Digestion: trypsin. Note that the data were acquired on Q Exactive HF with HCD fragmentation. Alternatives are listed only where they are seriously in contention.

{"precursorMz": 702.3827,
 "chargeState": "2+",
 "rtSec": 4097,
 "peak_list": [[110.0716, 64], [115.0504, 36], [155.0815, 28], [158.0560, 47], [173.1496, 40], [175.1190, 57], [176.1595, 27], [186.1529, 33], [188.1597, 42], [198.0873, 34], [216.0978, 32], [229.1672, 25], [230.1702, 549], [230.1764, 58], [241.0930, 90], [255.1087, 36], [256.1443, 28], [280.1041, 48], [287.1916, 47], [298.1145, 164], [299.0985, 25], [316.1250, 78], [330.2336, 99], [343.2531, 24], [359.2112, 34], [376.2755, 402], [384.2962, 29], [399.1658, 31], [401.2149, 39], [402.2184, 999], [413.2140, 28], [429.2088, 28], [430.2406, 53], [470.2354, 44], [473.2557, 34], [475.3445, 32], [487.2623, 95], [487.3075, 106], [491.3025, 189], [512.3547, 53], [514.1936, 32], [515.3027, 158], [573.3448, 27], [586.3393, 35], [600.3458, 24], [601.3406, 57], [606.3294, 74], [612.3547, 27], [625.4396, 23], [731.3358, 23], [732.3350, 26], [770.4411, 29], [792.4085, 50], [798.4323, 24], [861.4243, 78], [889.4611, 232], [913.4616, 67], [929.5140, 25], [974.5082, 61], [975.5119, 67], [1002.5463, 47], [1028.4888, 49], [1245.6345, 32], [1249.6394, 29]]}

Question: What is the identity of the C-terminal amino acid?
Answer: K, lysine.

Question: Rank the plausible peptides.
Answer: [TMT6plex]-GDIPWDDK[TMT6plex], probability 99%

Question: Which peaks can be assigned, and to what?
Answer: 376.2755 y1+ | 491.3025 y2+ | 606.3294 y3+ | 792.4085 y4+ | 889.4611 y5+ | 1002.5463 y6+ | 287.1916 b1+ | 402.2184 b2+ | 515.3027 b3+ | 612.3547 b4+ | 798.4323 b5+ | 913.4616 b6+ | 1028.4888 b7+ | 487.3075 a3+ | 770.4411 a5+ | 399.1658 int. PWD | 514.1936 int. PWDD | 230.1702 tag ion

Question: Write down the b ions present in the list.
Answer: b1, b2, b3, b4, b5, b6 and b7.

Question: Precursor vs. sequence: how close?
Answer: Using the theoretical m/z of 702.3822, one obtains an error of +0.7 ppm.

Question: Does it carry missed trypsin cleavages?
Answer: None were missed.

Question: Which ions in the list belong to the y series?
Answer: y1, y2, y3, y4, y5 and y6.